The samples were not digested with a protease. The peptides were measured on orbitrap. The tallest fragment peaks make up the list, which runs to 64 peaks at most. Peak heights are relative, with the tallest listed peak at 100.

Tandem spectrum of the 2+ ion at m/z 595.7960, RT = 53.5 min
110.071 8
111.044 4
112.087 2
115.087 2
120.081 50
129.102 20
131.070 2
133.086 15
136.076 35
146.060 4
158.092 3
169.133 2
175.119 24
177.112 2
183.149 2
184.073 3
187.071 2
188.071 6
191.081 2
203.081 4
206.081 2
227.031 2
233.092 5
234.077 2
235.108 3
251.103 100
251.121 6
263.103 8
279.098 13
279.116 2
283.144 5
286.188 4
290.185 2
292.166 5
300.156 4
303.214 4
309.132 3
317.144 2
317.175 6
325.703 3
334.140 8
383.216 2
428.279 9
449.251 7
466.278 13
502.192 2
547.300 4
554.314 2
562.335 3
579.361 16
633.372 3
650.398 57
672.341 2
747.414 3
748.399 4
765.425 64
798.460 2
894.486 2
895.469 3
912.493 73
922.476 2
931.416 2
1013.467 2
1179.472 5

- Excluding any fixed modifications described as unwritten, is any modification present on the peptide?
  No, none to report.

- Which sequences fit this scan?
  DYFDALYKR, 0.99

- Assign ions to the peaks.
  112.087 is Imm-R-NH3, 120.081 is Imm-F, 136.076 is Imm-Y, 158.092 is y1-NH3, 175.119 is y1, 187.071 is DA internal, 235.108 is FD-CO internal, 251.103 is a2, 263.103 is FD internal, 279.098 is b2, 286.188 is y2-NH3, 290.185 is y4^2, 292.166 is YK internal, 300.156 is DAL internal, 303.214 is y2, 325.703 is y5^2, 334.140 is FDA internal, 383.216 is y6^2, 449.251 is y3-NH3, 466.278 is y3, 562.335 is y4-NH3, 579.361 is y4, 633.372 is y5-NH3, 650.398 is y5, 747.414 is y6-H2O, 748.399 is y6-NH3, 765.425 is y6, 894.486 is y7-H2O, 895.469 is y7-NH3, 912.493 is y7

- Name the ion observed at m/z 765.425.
  mz=765.425; ion=y6; description=the last 6 residues (DALYKR), charge 1+

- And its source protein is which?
  Alpha-mannosidase 2x (MAN2A2, P49641), residues 466 to 474.

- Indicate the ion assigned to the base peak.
  m/z 251.103 is a2: the first 2 residues (DY), charge 1+, minus CO.

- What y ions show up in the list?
  y1, y2, y3, y4, y5, y6 and y7.